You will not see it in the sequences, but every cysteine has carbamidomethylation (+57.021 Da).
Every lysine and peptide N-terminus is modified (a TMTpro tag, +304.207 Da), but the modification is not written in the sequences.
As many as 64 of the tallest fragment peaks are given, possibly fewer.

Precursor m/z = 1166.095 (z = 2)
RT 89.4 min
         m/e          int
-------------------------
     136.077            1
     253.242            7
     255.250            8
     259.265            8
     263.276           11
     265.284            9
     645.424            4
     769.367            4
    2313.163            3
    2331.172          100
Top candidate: SDFDPGQDTYQQPPK - 0.60
Precursor neutral mass: 2330.175 Da
Ion assignments: parent (2331.172), y_3 (645.424), b_4 (769.367), imm. Y (136.077)

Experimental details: Sample species: Cricetulus griseus. The sample: run type: fraction series; strain: CHO-K1 GS; material: cells; extract: tryptic peptides, high pH reversed-phase fraction; fraction: fraction 2. Proteins were cut into peptides with trypsin. Analysis was carried out on timsTOF Pro.